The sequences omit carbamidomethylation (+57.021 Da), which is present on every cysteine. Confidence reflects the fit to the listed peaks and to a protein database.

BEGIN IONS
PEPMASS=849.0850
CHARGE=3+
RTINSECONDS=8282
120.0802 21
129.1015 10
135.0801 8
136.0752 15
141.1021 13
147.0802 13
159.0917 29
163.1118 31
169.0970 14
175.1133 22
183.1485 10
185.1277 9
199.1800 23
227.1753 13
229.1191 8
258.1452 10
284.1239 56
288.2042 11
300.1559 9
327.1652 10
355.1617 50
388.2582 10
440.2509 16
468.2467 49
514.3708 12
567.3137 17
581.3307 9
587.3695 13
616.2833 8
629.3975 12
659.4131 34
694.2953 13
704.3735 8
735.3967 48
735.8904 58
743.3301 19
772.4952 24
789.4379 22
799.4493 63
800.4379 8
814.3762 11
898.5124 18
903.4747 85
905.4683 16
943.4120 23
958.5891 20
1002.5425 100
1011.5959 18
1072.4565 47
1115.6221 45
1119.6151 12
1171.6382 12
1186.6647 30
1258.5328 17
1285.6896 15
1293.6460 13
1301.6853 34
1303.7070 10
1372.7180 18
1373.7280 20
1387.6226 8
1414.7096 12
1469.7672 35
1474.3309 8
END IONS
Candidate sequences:
  RGEAEAEAEEWEAESVLGTLLQK: 90%
Theoretical neutral mass: 2544.2344 Da
Mass error: -0.5 ppm
Bond coverage: 10 of 22
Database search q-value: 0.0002
Order taken from the database: R1-E7, A13-E14, S15-V16, G18-L20, L21-K23
Assignments: y1-H2O 129.1015; W immonium 159.0917; y2-NH3 258.1452; y3 388.2582; y6 659.4131; b12²⁺ 694.2953; b7 743.3301; y7 772.4952; b8 814.3762; b9 943.4120; y9 958.5891; b10 1072.4565; b11 1258.5328
Probably mixed in: LLPADALVNCDLLLR/2 at m/z 848.48, with b2 227.1753; y2 288.2042; y4 514.3708; b6 581.3307; y5 629.3975; y7 903.4747; y8 1002.5425; y9 1115.6221; y10 1186.6647; y11 1301.6853

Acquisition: Sample origin: Homo sapiens. Experimental condition: strain: HEK293T; material: cells; genotype: 3x-FLAG empty vector; treatment: anti-FLAG pull-down; extract: anti-FLAG immunoprecipitation. Enzyme: trypsin. Which instrument and fragmentation? Orbitrap Fusion and HCD.